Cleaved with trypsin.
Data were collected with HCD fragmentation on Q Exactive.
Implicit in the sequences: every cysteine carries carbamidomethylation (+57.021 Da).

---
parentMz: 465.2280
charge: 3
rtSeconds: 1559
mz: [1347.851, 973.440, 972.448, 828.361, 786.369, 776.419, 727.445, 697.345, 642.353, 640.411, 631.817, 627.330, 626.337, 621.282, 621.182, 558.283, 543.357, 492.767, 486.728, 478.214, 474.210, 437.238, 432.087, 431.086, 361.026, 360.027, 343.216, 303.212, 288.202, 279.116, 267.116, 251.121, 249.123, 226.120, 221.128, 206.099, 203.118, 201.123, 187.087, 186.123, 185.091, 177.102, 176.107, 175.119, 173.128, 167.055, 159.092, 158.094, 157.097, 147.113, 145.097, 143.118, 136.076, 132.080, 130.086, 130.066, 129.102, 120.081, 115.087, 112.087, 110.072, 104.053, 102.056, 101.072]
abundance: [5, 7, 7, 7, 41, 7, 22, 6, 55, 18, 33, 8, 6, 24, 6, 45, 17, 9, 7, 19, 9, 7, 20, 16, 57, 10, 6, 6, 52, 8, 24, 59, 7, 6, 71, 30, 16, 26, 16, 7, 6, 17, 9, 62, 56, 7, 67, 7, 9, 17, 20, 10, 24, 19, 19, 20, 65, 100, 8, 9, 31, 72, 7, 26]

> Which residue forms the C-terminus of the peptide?
R (arginine).

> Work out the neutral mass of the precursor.
1392.662 Da, from (m/z − 1.00728) × 3.

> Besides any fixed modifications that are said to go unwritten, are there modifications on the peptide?
Modifications to report: none.

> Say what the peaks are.
* 120.081 = immonium F
* 104.053 = immonium M
* 175.119 = y1
* 251.121 = a2
* 642.353 = y5
* 288.202 = y2
* 558.283 = y9 2+
* 631.817 = y10 2+
* 101.072 = immonium Q
* 112.087 = immonium R-NH3
* 492.767 = y8 2+
* 474.210 = int MARD
* 279.116 = b2
* 158.094 = y1-NH3
* 102.056 = immonium E

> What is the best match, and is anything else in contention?
MFMARDPQELR
Confidence: 99%

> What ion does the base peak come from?
m/z 120.081 is labelled immonium F, which refers to the immonium ion of phenylalanine.

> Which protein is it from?
Ubiquitin carboxyl-terminal hydrolase (UCHL3, B9EPR5), residues 211 to 221.

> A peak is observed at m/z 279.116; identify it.
That peak, m/z 279.116, is b2: the first 2 residues (MF), charge 1+.

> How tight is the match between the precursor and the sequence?
-1.5 ppm, based on a calculated m/z of 465.2287.